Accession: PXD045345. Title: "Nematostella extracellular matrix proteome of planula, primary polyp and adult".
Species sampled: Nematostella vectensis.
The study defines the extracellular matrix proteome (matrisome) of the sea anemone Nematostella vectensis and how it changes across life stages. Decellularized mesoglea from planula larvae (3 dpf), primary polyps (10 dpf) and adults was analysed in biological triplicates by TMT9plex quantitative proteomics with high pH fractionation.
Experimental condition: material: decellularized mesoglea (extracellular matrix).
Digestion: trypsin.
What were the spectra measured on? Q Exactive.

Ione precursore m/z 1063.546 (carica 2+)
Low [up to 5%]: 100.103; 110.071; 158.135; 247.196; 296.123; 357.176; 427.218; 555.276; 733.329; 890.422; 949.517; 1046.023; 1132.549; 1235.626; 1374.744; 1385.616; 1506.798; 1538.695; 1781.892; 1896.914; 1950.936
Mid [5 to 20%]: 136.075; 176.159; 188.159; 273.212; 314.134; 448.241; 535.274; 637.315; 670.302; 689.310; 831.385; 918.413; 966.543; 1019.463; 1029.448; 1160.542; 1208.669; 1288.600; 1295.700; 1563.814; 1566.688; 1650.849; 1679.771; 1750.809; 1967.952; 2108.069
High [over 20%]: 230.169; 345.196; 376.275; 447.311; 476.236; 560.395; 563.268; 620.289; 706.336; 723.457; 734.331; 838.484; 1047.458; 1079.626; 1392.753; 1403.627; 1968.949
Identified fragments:
y1 +K[TMT6plex] 376.275
y2 +A 447.311
y3 +L 560.395
y4 +Y 723.457
y5 +D 838.484
y6 +Q 966.543
y7 +L 1079.626
y8 +E 1208.669
y9 +S 1295.700
y10 +P 1392.753
y11 +N 1506.798
y12 +G 1563.814
y13 +S 1650.849
y14 +M 1781.892
b1 +[TMT6plex]-D 345.196
b2 +M 476.236
b3 +S 563.268
b4 +G 620.289
b5 +N 734.331
b6 +P 831.385
b7 +S 918.413
b8 +E 1047.458
b9 +L 1160.542
b10 +Q 1288.600
b11 +D 1403.627
b12 +Y 1566.688
b13 +L 1679.771
b14 +A 1750.809
y6-17 949.517
y10-18 1374.744
b8-18 1029.448
b11-18 1385.616
a2 448.241
a3 535.274
a5 706.336
a7 890.422
a8 1019.463
a9 1132.549
a12 1538.695
internal PSE-18 296.123
internal PSE 314.134
internal LQD 357.176
internal PSEL 427.218
internal PSELQ 555.276
internal PSELQD 670.302
immonium Y 136.075
intact tag 230.169
Top candidate: [TMT6plex]-DMSGNPSELQDYLAK[TMT6plex] [99%]
Mods: a TMT 6/10/11-plex tag on the N-terminus and a TMT 6/10/11-plex tag on K15
Molecular formula: C86[13C]8H150N20[15N]2O31S
Theoretical neutral mass: 2125.0767 Da
Organism: Nematostella vectensis
Residues the ladder does not order: none